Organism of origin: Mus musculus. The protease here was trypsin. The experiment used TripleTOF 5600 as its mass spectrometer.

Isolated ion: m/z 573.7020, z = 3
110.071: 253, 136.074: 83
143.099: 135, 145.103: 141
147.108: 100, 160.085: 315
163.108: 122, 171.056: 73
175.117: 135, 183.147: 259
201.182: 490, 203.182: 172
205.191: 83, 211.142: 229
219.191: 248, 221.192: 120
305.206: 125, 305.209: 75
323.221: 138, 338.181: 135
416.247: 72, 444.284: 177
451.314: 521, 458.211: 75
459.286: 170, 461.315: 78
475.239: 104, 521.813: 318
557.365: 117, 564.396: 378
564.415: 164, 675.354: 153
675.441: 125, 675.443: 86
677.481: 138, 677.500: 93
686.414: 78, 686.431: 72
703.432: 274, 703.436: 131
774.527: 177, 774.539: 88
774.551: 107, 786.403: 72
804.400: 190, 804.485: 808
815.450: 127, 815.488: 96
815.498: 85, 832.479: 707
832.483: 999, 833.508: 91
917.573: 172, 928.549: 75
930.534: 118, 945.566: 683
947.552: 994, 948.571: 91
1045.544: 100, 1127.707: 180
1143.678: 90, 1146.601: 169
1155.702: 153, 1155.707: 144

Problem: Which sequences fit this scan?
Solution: [+304.2054]-RLEEIPLIK[+304.2054] (confidence 99%)

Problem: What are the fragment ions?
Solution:
  451.31 y(1)
  564.40 y(2)
  677.48 y(3)
  774.54 y(4)
  461.32 b(1)
  703.44 b(3)
  832.48 b(4)
  945.57 b(5)
  521.81 b(6)^2
  1155.70 b(7)
  1127.71 y(7)-H2O
  557.37 b(2)-NH3
  686.41 b(3)-NH3
  815.45 b(4)-NH3
  928.55 b(5)-NH3
  675.44 a(3)
  804.49 a(4)
  917.57 a(5)

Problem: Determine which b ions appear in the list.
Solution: b1, b3, b4, b5, b6 and b7.

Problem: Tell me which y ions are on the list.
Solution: y1, y2, y3 and y4.